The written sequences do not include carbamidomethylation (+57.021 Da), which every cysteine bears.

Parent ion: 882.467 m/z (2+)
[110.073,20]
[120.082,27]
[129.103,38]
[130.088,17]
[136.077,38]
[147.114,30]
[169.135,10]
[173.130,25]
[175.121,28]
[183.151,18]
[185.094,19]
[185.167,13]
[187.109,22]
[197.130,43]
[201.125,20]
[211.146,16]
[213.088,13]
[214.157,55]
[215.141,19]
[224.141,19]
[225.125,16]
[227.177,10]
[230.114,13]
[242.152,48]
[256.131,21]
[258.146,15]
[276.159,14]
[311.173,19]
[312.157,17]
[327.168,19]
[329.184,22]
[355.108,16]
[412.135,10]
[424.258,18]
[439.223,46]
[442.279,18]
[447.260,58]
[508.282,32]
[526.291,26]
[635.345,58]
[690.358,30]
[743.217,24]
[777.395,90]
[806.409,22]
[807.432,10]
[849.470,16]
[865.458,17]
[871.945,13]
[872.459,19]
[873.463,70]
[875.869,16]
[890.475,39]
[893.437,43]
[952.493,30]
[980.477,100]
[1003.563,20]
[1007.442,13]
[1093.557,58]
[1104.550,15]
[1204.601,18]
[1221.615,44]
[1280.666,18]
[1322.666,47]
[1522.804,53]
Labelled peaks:
- 147.114: y1
- 276.159: y2
- 439.223: y3
- 635.345: y5
- 806.409: y7
- 893.437: y8
- 980.477: y9
- 1093.557: y10
- 1221.615: y11
- 1322.666: y12
- 1522.804: y14
- 242.152: b2
- 329.184: b3
- 129.103: y1-H2O
- 130.088: y1-NH3
- 258.146: y2-H2O
- 1204.601: y11-NH3
- 224.141: b2-H2O
- 225.125: b2-NH3
- 311.173: b3-H2O
- 312.157: b3-NH3
- 424.258: b4-H2O
- 526.291: b5-NH3
- 214.157: a2
- 873.463: parent-H2O²⁺
- 169.135: int(PV-CO)
- 173.130: int(LS-CO)
- 197.130: int(PV)
- 201.125: int(LS)
- 215.141: int(LT)
- 230.114: int(TQ)
- 136.077: immonium Y
Candidate peptides:
1. QLSLTQLSSGNPVYEK: almost certain
Modified residues: none | Theoretical neutral mass: 1762.9101 Da | Matched intensity: 60% | Protein match: Epidermal growth factor receptor substrate 15 (EPS15, P42566) | Location: 6-21 | Species: Homo sapiens | Precursor neutral mass: 1762.919 Da

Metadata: The sample derives from Homo sapiens. Fragmented by HCD.